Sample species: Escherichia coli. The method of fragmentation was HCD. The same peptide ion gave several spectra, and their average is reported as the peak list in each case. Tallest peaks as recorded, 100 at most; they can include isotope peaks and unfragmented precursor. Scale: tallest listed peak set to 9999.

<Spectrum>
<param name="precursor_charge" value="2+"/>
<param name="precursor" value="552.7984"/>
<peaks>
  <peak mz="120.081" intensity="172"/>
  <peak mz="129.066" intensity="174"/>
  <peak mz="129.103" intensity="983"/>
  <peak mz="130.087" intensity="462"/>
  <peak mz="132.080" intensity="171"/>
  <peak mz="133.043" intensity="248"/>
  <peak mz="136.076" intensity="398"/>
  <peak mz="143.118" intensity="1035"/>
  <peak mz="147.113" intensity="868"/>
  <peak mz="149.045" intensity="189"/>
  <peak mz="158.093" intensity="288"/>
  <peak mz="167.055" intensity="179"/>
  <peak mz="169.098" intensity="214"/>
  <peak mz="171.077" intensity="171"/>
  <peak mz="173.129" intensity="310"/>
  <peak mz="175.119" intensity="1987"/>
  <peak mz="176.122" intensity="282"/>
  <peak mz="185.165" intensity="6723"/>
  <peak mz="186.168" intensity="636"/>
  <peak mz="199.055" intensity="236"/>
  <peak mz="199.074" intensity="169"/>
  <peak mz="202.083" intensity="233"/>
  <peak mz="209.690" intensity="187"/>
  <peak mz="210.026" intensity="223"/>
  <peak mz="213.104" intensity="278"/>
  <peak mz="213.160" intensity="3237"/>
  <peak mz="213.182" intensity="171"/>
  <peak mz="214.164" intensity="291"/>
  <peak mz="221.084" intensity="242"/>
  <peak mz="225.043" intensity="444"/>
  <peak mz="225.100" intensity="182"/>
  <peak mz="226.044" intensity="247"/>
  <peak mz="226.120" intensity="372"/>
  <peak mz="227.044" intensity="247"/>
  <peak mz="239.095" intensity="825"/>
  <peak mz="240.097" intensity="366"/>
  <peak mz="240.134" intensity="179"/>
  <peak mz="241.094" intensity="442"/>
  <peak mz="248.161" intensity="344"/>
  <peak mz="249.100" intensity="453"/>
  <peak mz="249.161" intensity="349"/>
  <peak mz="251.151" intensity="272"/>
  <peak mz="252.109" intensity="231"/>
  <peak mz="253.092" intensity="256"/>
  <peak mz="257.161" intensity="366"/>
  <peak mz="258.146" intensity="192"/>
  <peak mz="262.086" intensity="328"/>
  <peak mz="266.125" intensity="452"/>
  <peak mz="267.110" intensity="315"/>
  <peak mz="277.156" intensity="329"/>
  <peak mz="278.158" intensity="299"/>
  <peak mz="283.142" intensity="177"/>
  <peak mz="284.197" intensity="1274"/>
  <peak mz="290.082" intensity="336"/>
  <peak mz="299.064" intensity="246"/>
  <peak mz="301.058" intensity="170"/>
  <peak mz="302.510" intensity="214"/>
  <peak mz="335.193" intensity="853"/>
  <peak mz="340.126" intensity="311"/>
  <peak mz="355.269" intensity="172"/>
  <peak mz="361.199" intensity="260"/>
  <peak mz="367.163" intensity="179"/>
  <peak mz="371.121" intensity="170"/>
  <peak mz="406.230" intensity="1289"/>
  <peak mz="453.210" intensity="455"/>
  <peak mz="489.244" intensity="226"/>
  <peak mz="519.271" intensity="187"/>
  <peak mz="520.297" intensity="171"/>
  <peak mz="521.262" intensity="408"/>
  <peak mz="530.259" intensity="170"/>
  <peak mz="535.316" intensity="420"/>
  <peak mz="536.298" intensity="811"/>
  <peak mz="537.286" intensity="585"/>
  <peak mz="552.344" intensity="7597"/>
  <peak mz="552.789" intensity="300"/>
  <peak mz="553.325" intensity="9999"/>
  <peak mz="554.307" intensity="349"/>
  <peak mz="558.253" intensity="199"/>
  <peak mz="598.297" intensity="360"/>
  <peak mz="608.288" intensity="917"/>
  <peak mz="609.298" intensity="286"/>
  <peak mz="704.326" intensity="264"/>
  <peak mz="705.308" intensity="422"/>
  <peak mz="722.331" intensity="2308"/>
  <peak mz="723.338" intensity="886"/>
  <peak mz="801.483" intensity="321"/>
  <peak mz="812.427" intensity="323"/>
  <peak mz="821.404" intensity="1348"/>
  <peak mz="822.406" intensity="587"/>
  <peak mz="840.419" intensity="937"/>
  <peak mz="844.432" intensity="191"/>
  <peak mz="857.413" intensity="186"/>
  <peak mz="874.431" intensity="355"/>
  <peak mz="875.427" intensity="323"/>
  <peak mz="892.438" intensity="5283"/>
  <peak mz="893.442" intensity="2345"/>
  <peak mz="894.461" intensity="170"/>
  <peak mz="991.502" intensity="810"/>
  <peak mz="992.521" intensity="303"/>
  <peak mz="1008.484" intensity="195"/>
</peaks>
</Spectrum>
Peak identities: 147.113 y1, 248.161 y2, 335.193 y3, 406.230 y4, 521.262 y5, 608.288 y6, 722.331 y7, 821.404 y8, 892.438 y9, 991.502 y10, 213.160 b2, 284.197 b3, 129.103 y1-H2O, 130.087 y1-NH3, 704.326 y7-H2O, 705.308 y7-NH3, 874.431 y9-H2O, 185.165 a2, 202.083 internal NS, 186.168 a2 iso1, 214.164 b2 iso1, 609.298 y6 iso1, 723.338 y7 iso1, 822.406 y8 iso1, 875.427 y9-H2O iso1, 893.442 y9 iso1, 992.521 y10 iso1
Interpretation: IVAVNSDASTK (confidence 99%)
Monoisotopic mass: 1103.5823 Da
Bonds covered: 10 of 10
Organism: Escherichia coli